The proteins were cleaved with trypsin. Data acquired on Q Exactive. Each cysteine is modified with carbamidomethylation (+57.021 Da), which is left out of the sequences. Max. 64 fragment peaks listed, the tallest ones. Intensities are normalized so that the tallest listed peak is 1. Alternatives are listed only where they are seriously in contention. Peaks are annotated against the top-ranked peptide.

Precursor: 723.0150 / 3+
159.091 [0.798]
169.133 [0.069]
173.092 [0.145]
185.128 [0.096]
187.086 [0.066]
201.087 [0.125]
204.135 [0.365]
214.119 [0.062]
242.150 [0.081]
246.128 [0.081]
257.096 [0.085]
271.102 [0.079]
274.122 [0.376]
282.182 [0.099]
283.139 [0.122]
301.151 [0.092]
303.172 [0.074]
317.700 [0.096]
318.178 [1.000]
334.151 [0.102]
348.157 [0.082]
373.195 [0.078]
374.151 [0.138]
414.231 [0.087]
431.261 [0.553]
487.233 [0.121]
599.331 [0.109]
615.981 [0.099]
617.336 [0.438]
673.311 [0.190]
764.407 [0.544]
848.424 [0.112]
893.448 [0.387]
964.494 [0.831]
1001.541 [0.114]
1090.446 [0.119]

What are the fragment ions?
ion	m/z
y2 +GK	204.135
y3 +N	318.178
y4 +L	431.261
y5 +W	617.336
y6 +F	764.407
y7 +E	893.448
y8 +A	964.494
b2 +IC	274.122
b3 +V	373.195
b4 +N	487.233
b5 +W	673.311
b10	1090.446
y3-NH3	301.151
y4-NH3	414.231
a2	246.128
int. AE-CO	173.092
int. IA	185.128
int. AE	201.087
int. VN	214.119
int. GIA	242.150
int. AEF	348.157
int. CVN	374.151
W immonium	159.091

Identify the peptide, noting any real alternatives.
ICVNWESGSGIAEFWLNGK
ID confidence: 0.99